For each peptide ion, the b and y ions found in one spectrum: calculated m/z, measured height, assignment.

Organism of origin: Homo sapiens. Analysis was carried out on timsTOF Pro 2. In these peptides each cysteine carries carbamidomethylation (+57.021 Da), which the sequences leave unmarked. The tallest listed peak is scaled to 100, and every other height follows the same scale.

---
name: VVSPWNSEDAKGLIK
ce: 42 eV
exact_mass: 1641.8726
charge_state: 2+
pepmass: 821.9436
mz: [260.197, 286.176, 383.229, 430.302, 629.434, 744.461, 770.383, 873.504, 899.426, 960.536, 1074.579, 1260.658, 1357.711, 1444.743]
rel: [48, 54, 68, 100, 41, 15, 35, 77, 14, 32, 92, 15, 18, 55]
ion: ["y2", "b3", "b4", "y4", "y6", "y7", "b7", "y8", "b8", "y9", "y10", "y11", "y12", "y13"]

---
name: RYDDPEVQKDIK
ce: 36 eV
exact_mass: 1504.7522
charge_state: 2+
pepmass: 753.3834
mz: [260.197, 320.172, 375.224, 435.199, 503.319, 550.226, 631.377, 730.446, 776.321, 859.488, 875.389, 956.541, 1003.448, 1071.568, 1131.543, 1246.570]
rel: [43, 28, 61, 31, 53, 100, 11, 33, 47, 19, 24, 46, 20, 42, 21, 61]
ion: ["y2", "b2", "y3", "b3", "y4", "b4", "y5", "y6", "b6", "y7", "b7", "y8", "b8", "y9", "b9", "b10"]

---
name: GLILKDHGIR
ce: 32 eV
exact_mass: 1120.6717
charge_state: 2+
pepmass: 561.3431
mz: [284.197, 482.283, 597.310, 640.403, 725.405, 838.489, 951.573]
rel: [45, 41, 46, 73, 100, 61, 45]
ion: ["b3", "y4", "y5", "b6", "y6", "y7", "y8"]

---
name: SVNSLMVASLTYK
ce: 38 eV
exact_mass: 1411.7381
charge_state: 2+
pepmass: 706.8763
mz: [301.151, 310.176, 388.183, 411.224, 524.308, 611.340, 682.377, 731.376, 781.445, 912.486, 1025.570, 1112.602, 1226.645]
rel: [37, 25, 43, 87, 52, 59, 100, 43, 86, 82, 32, 33, 68]
ion: ["b3", "y2", "b4", "y3", "y4", "y5", "y6", "b7", "y7", "y8", "y9", "y10", "y11"]

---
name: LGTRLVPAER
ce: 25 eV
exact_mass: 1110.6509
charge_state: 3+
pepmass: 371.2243
mz: [375.199, 428.262, 472.251, 499.791, 541.346, 571.320, 640.414, 684.404]
rel: [67, 77, 100, 22, 57, 20, 34, 42]
ion: ["y3", "b4", "y4", "y9^2", "b5", "y5", "b6", "y6"]

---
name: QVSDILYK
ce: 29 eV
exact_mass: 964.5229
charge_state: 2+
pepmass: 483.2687
mz: [228.134, 310.176, 423.260, 536.344, 543.277]
rel: [75, 86, 50, 100, 12]
ion: ["b2", "y2", "y3", "y4", "b5"]

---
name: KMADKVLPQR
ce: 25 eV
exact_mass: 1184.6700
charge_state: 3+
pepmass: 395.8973
mz: [303.178, 400.230, 513.314, 574.302, 612.383]
rel: [100, 26, 31, 51, 64]
ion: ["y2", "y3", "y4", "b5", "y5"]